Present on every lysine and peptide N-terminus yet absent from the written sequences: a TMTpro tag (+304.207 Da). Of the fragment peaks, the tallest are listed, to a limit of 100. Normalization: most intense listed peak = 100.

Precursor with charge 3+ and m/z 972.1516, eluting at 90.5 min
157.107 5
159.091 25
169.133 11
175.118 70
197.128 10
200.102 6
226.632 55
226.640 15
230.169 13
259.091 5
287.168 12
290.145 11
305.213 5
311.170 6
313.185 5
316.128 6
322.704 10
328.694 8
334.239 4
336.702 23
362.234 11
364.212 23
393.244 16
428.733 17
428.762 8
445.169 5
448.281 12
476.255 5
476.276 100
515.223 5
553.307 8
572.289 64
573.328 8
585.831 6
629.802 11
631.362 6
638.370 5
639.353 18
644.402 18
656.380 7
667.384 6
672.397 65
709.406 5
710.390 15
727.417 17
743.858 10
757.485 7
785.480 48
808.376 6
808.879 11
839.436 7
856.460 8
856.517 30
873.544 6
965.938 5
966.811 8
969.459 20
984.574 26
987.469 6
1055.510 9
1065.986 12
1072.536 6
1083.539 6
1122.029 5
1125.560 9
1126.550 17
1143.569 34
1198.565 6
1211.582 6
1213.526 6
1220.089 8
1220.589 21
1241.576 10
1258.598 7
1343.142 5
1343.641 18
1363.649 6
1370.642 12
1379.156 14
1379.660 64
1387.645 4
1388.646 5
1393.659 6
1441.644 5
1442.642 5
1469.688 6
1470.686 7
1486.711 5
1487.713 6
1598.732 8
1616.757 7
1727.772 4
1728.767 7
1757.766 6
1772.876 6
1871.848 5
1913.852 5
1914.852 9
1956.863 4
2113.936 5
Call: GNPVIAQWEEVEDASEEAPLRDR
Reliability: very strong, 99%
Next best: n/a
Mass error: -3.4 ppm; Matched intensity: 69%; Bond coverage: 18 of 22; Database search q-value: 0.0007; From protein: Isoform 2 of Sarcalumenin (Srl, Q7TQ48-1); Protein's organism: Mus musculus; Residues whose order the peaks leave open: W8-E9, S15-E16, P19-R21
Explained peaks: y1-H2O = 157.107, immonium W = 159.091, PV-CO internal = 169.133, y1 = 175.118, PV internal = 197.128, AQ internal = 200.102, EE internal = 259.091, y2 = 290.145, tag ion = 305.213, NPV internal = 311.170, IAQ internal = 313.185, WE internal = 316.128, y5 2+ = 328.694, a1 = 334.239, b1 = 362.234, y6 2+ = 364.212, y7 2+ = 428.733, WEE internal = 445.169, a2 = 448.281, b2 = 476.276, AQWE internal = 515.223, y10 2+ = 572.289, b3 = 573.328, y11 2+ = 629.802, y5-H2O = 638.370, y5-NH3 = 639.353, a4 = 644.402, y5 = 656.380, b4 = 672.397, y6-H2O = 709.406, y6-NH3 = 710.390, y6 = 727.417, y13 2+ = 743.858, a5 = 757.485, b5 = 785.480, y14 2+ = 808.376, y14 2+ M+1 = 808.879, y7-NH3 = 839.436, y7 = 856.460, b6 = 856.517, y16 2+ = 965.938, b7 = 984.574, y9-NH3 = 1055.510, y9 = 1072.536, y19 2+ = 1122.029, y10-H2O = 1125.560, y10-NH3 = 1126.550, y10 = 1143.569, y21-NH3 2+ = 1211.582, y21 2+ = 1220.089, y21 2+ M+1 = 1220.589, y11-NH3 = 1241.576, y11 = 1258.598, y12 = 1387.645, y12 M+1 = 1388.646, y13-NH3 = 1469.688, y13-NH3 M+1 = 1470.686, y13 = 1486.711, y13 M+1 = 1487.713, y14-NH3 = 1598.732, y15-NH3 = 1727.772, y15-NH3 M+1 = 1728.767, y16-NH3 = 1913.852, y16-NH3 M+1 = 1914.852

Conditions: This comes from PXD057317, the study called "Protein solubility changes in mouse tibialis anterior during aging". Species: Mus musculus. Experimental condition: material: tibialis anterior muscle; fraction: 42. Proteins were cut into peptides with trypsin. Recorded with HCD fragmentation (instrument: Orbitrap Exploris 480).